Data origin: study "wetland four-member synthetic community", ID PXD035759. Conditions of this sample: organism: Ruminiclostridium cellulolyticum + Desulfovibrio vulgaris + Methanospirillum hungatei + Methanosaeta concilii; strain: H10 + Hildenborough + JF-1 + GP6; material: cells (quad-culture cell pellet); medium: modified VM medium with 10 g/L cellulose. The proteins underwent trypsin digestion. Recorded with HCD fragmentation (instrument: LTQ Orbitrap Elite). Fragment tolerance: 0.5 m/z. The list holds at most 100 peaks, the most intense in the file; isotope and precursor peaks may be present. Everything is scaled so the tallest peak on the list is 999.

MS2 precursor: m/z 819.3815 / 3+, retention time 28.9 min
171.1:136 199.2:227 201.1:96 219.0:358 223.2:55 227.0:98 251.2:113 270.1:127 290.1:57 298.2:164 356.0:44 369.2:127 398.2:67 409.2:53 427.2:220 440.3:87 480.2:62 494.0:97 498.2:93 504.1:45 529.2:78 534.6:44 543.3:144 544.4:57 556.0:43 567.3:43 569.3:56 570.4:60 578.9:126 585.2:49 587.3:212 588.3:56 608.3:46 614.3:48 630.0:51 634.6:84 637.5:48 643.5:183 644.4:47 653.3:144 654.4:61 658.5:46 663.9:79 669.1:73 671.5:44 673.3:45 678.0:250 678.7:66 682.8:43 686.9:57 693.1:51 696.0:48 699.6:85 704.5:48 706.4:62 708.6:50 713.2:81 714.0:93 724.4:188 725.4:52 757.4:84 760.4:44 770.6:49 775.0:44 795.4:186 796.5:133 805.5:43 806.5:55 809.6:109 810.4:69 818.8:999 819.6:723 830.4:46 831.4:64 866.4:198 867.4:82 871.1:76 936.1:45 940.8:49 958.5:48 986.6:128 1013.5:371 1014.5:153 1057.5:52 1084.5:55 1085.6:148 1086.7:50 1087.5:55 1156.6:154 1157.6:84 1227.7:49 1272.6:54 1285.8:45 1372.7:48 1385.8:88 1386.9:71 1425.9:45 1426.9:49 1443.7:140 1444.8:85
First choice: VVSEDKVNDVAESAPAEEPEAAAE, 0.99
Elemental formula: C102H162N26O44
Calculated monoisotopic mass: 2455.1238 Da
Explained intensity: 35%
Observed mass: 2455.123 Da
Fragment ions: 171.1 = a2, 199.2 = b2, 201.1 = y2-H2O, 219.0 = y2, 290.1 = y3, 494.0 = b9++, 543.3 = b10++, 578.9 = b11++, 587.3 = y6, 588.3 = y6 13C, 643.5 = b12++, 678.0 = b13-H2O++, 686.9 = b13++, 757.4 = b7, 806.5 = b16++, 871.1 = b17++, 986.6 = b9, 1013.5 = y10, 1014.5 = y10 13C, 1084.5 = y11, 1085.6 = b10, 1086.7 = b10 13C, 1156.6 = b11, 1157.6 = b11 13C, 1285.8 = b12, 1372.7 = b13, 1443.7 = b14, 1444.8 = b14 13C